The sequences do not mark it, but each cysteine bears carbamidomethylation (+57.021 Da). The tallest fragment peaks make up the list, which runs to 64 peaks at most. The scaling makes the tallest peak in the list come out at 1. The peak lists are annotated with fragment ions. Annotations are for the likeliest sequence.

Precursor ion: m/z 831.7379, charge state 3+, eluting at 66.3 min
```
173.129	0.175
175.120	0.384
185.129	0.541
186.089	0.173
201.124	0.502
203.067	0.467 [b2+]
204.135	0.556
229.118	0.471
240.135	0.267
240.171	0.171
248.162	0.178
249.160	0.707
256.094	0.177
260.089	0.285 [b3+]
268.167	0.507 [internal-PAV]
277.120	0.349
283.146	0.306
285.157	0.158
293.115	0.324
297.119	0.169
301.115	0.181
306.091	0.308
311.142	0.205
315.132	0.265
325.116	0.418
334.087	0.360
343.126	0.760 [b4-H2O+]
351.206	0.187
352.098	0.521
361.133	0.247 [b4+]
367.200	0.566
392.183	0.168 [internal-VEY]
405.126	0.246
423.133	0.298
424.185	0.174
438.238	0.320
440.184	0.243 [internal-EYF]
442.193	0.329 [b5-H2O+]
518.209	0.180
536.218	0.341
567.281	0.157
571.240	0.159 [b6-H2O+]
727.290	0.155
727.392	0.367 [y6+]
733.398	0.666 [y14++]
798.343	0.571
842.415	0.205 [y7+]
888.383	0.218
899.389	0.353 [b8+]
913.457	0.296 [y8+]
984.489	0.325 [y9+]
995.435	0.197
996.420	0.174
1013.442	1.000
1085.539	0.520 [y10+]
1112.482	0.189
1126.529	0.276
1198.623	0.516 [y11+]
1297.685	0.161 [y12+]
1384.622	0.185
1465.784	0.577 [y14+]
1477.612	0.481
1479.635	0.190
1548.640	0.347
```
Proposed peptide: SDGTVEYFEPAVLTAADHNSNKK (prob. 0.99)
Calculated monoisotopic mass: 2492.1819 Da
Precursor mass error: +4.0 ppm
Share of listed intensity explained: 33%
Bonds covered: 12 of 22
Protein: Nucleoside diphosphate kinase (ndk, Q1PZI4)
Residues: 129-151
Protein's organism: Kuenenia stuttgartiensis
Observed mass: 2492.192 Da
Residues the ladder does not order: S1-D2, V5-F8, P10-A11, H18-K23

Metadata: The study's record names Candidatus Kuenenia stuttgartensis and Candidatus Brocadia sapporoensis. Bead-beating lysis, TCA precipitation, reduction/alkylation, trypsin digestion, HLB desalting, optional ZIC glycopeptide enrichment or in-gel digestion; nanoLC C18 on Q Exactive Plus, DDA top10 (MS2 17K or 140K resolution). Experimental condition: material: enrichment culture biomass. The peptides result from digestion with trypsin. Fragmentation used: HCD.